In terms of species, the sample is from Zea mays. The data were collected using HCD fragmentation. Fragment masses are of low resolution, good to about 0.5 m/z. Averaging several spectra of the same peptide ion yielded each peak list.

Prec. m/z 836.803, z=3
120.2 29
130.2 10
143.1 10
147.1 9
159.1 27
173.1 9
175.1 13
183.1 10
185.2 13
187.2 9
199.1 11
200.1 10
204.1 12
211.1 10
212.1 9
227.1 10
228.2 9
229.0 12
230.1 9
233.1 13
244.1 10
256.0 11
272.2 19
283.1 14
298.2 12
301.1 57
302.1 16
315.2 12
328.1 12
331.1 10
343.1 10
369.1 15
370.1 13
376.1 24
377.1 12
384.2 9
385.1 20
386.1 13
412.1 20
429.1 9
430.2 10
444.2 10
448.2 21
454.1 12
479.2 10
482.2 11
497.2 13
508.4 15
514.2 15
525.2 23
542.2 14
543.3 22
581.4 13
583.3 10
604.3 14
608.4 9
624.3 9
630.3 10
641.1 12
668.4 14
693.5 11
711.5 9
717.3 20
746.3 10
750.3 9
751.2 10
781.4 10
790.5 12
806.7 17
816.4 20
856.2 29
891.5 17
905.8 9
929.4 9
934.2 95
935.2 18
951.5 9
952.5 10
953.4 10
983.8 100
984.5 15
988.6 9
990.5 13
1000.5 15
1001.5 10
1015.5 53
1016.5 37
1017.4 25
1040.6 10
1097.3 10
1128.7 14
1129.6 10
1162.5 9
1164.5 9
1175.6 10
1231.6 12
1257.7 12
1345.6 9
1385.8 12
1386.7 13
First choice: AAGDN[+0.9840]IVGVVLLQELPHLSHLGVR
Confidence: 55%
Runners-up: AAGDNIVGVVLLQ[+0.9840]ELPHLSHLGVR, 40%
The site of the modification is ambiguous.
Fragment assignments (best match):
983.8  y18++
934.2  y17++
1015.5  y9
1016.5  y9 M+1
543.3  b6
806.7  y14++
668.4  y6
1128.7  y10
175.1  y1
581.4  y5
1257.7  y11
315.2  b4
1385.8  y12
693.5  y12++
143.1  b2
1129.6  y10 M+1
781.4  y7
331.1  y3
430.2  b5
444.2  y4
624.3  b7-H2O
905.8  y16++
750.3  y13++